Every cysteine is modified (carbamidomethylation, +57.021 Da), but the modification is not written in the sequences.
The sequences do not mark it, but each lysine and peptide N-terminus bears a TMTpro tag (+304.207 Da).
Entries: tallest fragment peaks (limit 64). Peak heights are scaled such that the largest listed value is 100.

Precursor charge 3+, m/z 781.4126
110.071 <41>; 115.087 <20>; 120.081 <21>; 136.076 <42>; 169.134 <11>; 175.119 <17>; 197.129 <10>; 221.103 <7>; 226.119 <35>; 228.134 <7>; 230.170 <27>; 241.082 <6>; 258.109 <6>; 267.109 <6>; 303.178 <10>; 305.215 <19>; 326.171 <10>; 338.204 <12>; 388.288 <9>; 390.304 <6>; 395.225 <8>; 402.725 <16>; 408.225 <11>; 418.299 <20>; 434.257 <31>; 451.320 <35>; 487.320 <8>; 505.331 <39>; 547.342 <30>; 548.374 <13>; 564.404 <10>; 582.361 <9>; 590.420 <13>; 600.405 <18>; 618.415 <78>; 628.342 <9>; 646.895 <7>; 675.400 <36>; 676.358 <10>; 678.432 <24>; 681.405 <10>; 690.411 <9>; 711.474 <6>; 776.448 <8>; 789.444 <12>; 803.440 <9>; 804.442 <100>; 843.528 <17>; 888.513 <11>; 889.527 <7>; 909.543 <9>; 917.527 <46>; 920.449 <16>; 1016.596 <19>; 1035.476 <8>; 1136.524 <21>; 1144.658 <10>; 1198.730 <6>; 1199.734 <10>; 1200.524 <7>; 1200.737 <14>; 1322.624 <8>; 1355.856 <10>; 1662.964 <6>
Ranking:
- LSIPQLSVTDYEIM(+15.99)EQR, probability 90%
Mods: oxidation on M14
Mass error: -0.0 ppm
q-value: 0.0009
Organism: Homo sapiens
Order not fixed by the main ion series: P4-Q5, L6-V8, T9-E15
Matched peaks:
ion	m/z
imm Y	136.08
y1	175.12
y2	303.18
intact tag	305.22
a1	390.30
b1	418.30
b2-H2O	487.32
b2	505.33
a3	590.42
b3-H2O	600.41
b3	618.42
y5-CH4SO	628.34
b5	843.53
y7-CH4SO	920.45
y8-CH4SO	1035.48
y9-CH4SO	1136.52
y9	1200.52
y11-CH4SO	1322.62
Probably mixed in: ELQELVQYPVEHPDKFLK, 4+, precursor 781.95. Ions: y1 451.32, b2 547.34, y2 564.40, b3 675.40, y3 711.47, b4 804.44, b5 917.53, b6 1016.60, b7 1144.66, y6 1355.86

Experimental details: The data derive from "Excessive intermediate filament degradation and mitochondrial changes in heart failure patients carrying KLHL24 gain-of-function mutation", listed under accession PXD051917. The biological source of the sample is Homo sapiens. The sample was digested using trypsin. Tandem mass spectra were obtained on Orbitrap Exploris 480 by means of HCD fragmentation.